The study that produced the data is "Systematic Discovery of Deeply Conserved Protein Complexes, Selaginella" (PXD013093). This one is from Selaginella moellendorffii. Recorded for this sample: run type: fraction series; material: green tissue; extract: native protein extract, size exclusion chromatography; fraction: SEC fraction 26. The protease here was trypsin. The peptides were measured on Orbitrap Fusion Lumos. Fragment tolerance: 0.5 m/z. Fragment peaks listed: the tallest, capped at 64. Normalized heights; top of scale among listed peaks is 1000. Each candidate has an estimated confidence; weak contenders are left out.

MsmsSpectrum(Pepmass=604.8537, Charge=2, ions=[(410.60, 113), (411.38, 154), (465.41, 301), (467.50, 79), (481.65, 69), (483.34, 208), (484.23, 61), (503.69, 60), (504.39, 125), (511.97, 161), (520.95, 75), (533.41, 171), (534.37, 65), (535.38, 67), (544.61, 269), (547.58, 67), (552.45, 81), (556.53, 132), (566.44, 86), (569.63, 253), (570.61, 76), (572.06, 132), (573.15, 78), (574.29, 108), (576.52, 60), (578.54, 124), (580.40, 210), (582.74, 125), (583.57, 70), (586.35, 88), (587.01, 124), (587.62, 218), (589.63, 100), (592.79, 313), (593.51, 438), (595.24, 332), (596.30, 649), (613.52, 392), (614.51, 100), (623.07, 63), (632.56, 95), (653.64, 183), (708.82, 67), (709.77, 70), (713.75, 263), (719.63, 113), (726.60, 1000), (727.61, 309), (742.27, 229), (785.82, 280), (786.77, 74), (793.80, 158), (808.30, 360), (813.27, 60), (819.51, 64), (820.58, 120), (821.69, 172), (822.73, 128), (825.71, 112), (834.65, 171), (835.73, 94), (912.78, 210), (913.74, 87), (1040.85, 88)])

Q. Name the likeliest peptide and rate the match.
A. APQSVIGPGAAIK - firm

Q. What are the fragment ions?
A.
556.53,y6
613.52,y7
726.60,y8
825.71,y9
912.78,y10
1040.85,y11
520.95,y11++
569.63,y12++
483.34,b5
653.64,b7
465.41,b5-H2O
578.54,b6-H2O
596.30,p-H2O++
484.23,b5 iso1
614.51,y7 iso1
727.61,y8 iso1
913.74,y10 iso1

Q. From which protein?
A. Fumarylacetoacetase-like C-terminal domain-containing protein (SELMODRAFT_176092, D8S1E2), residues 116 to 128 (other genes whose proteins hold it: 1).

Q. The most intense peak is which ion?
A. m/z 726.60 represents y8, namely the last 8 residues (IGPGAAIK), charge 1+.

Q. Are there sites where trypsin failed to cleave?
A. No, none.